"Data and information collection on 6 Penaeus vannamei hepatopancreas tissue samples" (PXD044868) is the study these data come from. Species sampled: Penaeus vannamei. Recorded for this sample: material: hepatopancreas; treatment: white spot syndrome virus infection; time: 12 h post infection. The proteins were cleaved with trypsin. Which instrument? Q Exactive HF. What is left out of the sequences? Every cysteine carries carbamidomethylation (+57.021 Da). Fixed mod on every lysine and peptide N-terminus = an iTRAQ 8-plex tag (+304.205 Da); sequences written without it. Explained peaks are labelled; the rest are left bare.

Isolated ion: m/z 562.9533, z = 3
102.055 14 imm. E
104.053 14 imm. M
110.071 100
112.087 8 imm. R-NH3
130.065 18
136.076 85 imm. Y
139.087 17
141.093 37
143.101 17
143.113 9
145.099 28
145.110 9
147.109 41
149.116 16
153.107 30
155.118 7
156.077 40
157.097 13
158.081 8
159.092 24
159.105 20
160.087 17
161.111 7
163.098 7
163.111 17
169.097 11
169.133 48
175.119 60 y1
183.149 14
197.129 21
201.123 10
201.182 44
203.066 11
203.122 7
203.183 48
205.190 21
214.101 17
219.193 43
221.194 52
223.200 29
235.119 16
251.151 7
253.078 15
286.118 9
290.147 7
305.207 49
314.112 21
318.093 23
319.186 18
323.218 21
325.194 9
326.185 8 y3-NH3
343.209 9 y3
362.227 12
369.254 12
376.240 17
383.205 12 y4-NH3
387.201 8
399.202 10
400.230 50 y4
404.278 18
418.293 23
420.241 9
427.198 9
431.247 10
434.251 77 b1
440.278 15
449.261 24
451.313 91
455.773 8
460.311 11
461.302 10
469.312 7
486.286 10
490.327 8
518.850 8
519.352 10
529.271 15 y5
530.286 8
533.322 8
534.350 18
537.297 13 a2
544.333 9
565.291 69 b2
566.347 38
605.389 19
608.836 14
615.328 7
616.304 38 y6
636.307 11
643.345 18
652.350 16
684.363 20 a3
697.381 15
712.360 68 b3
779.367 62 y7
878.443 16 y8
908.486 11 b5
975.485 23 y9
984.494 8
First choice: EMFPVYSEGPAR
Chance of being right: 99%
Competing matches: nothing close
Modifications: only the fixed ones
Calculated monoisotopic mass: 1685.8390 Da
Mass error: -0.5 ppm
Matched intensity: 30%
Bond coverage: 10 of 11
Source protein: Putative arylsulfatase A isoform X3 (C7M84_022822, A0A423U5J8)
Position in protein: 115-126
Residues the ladder does not order: P10-A11